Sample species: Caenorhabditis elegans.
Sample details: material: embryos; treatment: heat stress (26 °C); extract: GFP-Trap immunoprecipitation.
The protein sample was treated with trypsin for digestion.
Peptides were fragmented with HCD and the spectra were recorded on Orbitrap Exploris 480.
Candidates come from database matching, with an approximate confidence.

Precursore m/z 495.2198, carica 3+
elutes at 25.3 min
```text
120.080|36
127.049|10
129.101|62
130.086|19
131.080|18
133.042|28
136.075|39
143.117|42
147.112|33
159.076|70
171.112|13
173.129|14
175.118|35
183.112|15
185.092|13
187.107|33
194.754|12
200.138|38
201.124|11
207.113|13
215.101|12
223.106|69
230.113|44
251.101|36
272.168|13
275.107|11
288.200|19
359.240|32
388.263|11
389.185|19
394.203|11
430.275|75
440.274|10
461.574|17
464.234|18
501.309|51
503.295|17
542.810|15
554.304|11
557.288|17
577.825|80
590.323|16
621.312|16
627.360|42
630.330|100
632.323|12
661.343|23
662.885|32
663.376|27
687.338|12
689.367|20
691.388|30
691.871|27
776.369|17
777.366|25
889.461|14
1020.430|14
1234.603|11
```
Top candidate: SYVNDEDC[Carbamidomethyl]AAAIR
Confidence: 0.99
Formula: C60H94N18O24S
Precursor error: -2.2 ppm
Share of listed intensity explained: 28%
Bond coverage: 9 of 12
Order not shown by the fragments: S1-Y2, V3-N4, D5-E6
Explained peaks: 430.28 -> y4+, 223.11 -> a2+, 501.31 -> y5+, 136.08 -> immonium Y, 251.10 -> b2+, 175.12 -> y1+, 359.24 -> y3+, 133.04 -> immonium C(cam), 661.34 -> y6+, 288.20 -> y2+, 776.37 -> y7+, 1020.43 -> y9+